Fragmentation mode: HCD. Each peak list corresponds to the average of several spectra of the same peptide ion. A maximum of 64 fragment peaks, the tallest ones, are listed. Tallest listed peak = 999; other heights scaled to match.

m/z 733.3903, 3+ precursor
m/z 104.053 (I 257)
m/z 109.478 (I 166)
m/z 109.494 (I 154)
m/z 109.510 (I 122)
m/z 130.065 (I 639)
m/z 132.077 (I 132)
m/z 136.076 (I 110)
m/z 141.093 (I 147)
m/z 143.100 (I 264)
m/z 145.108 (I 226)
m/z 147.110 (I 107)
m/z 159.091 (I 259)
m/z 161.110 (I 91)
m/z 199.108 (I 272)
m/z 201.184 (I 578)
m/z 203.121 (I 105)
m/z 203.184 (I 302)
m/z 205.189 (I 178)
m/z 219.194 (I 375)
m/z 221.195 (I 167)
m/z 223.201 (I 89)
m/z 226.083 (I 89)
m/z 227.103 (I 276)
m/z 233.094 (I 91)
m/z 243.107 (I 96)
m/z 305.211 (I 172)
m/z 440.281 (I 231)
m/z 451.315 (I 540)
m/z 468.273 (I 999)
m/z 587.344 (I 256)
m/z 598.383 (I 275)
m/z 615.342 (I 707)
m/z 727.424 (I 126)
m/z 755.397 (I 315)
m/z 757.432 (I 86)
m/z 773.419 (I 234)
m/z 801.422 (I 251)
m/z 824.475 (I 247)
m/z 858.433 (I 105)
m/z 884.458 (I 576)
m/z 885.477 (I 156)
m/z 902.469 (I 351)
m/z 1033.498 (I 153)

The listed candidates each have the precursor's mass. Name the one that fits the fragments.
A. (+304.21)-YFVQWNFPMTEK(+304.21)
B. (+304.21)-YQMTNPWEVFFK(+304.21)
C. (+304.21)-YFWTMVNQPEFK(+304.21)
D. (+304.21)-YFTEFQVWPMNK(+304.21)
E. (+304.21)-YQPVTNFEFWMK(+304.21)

C, that is, (+304.21)-YFWTMVNQPEFK(+304.21). Matched b and y ions per candidate: 3 for A, 3 for B, 9 for C, 3 for D and 2 for E.

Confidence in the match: confident
Ions assigned: M immonium (104.053), Y immonium (136.076), W immonium (159.091), internal-PE-28 (199.108), internal-PE (227.103), internal-TM (233.094), internal-NQ (243.107), intact tag (305.211), a1 (440.281), y1 (451.315), b1 (468.273), a2 (587.344), y2 (598.383), b2 (615.342), y3 (727.424), a3 (773.419), b3 (801.422), y4 (824.475), b4-18 (884.458), b4 (902.469), b5 (1033.498)